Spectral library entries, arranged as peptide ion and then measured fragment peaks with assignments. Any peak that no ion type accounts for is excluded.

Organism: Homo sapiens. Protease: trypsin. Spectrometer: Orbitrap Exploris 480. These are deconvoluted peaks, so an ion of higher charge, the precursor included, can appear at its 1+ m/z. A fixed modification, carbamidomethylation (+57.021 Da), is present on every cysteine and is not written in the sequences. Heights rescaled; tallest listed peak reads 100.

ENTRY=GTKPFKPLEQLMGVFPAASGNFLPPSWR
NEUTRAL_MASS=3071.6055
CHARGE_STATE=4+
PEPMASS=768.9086
# m/z | 相対強度 | 帰属
2431.289 | 2 | b23
2318.213 | 11 | b22
2171.149 | 7 | b21
2057.099 | 3 | b20
2039.082 | 1 | b20-H2O
2000.077 | 4 | b19
1913.042 | 9 | b18
1842.005 | 12 | b17
1770.970 | 6 | b16
1673.916 | 40 | b15
1655.904 | 2 | b15-H2O
1645.916 | 3 | a15
1526.847 | 29 | b14
1498.853 | 4 | a14
1427.776 | 10 | b13
1399.719 | 3 | y13
1370.760 | 6 | b12
1302.662 | 1 | y12
1239.717 | 5 | b11
1231.624 | 2 | y11
1160.598 | 8 | y10
1126.632 | 3 | b10
1073.560 | 6 | y9
1016.536 | 8 | y8
902.493 | 7 | y7
755.423 | 20 | y6
659.384 | 2 | b6
642.339 | 100 | y5
625.313 | 2 | y5-NH3
545.284 | 11 | y4
498.231 | 4 | internal PAASGN
373.227 | 2 | internal KPF
327.167 | 2 | internal PAAS
316.167 | 1 | internal FPA
287.172 | 1 | b3
259.106 | 3 | internal SGN
245.130 | 1 | internal PF
240.135 | 4 | internal PAA
Conf.: very high, 99%

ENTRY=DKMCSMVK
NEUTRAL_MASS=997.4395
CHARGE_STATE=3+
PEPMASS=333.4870
# m/z | 相対強度 | 帰属
883.422 | 10 | y7
624.288 | 25 | y5
622.235 | 7 | b5
607.264 | 6 | y5-NH3
535.201 | 9 | b4
507.206 | 11 | a4
464.256 | 40 | y4
379.112 | 6 | internal MCS
377.224 | 28 | y3
375.172 | 18 | b3
357.159 | 12 | b3-H2O
246.182 | 49 | y2
244.131 | 21 | b2
228.172 | 6 | y2-H2O
226.120 | 20 | b2-H2O
147.114 | 66 | y1
133.044 | 39 | imm(C(cam))
130.087 | 29 | y1-NH3
129.103 | 100 | y1-H2O
Conf.: very high, 99%

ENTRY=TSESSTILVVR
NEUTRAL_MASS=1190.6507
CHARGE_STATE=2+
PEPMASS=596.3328
# m/z | 相対強度 | 帰属
1090.616 | 12 | y10
1072.607 | 7 | y10-H2O
1003.583 | 72 | y9
985.571 | 9 | y9-H2O
874.541 | 100 | y8
856.536 | 5 | y8-H2O
787.508 | 49 | y7
700.474 | 34 | y6
599.426 | 25 | y5
486.342 | 35 | y4
387.152 | 6 | b4-H2O
373.258 | 16 | y3
318.131 | 5 | b3
300.120 | 24 | b3-H2O
274.189 | 12 | y2
217.083 | 11 | internal SE
199.072 | 8 | internal SE-H2O
189.088 | 40 | b2
175.120 | 15 | y1
171.077 | 25 | b2-H2O
161.093 | 35 | a2
Conf.: very high, 99%

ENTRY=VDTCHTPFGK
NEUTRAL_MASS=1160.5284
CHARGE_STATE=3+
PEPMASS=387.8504
# m/z | 相対強度 | 帰属
947.442 | 13 | y8
929.432 | 12 | y8-H2O
846.397 | 20 | y7
686.365 | 15 | y6
549.306 | 18 | y5
531.738 | 31 | y9²⁺
522.734 | 20 | y9-H2O²⁺
448.258 | 29 | y4
204.136 | 22 | y2
187.109 | 12 | a2
186.126 | 10 | y2-H2O
147.114 | 42 | y1
133.044 | 12 | imm(C(cam))
130.087 | 25 | y1-NH3
129.103 | 100 | y1-H2O
Conf.: very high, 99%

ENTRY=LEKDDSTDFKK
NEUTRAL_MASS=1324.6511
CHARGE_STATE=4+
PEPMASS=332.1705
# m/z | 相対強度 | 帰属
1194.569 | 100 | y10-H2O
638.348 | 9 | y5
537.304 | 36 | y4
533.749 | 7 | y9-NH3²⁺
478.218 | 8 | y8²⁺
469.227 | 7 | b4-NH3
422.276 | 16 | y3
404.865 | 10 | y10³⁺
319.679 | 8 | y5²⁺
275.210 | 22 | y2
257.199 | 8 | y2-H2O
215.140 | 11 | a2
211.643 | 98 | y3²⁺
203.127 | 7 | y3-NH3²⁺
147.114 | 33 | y1
Conf.: very high, 99%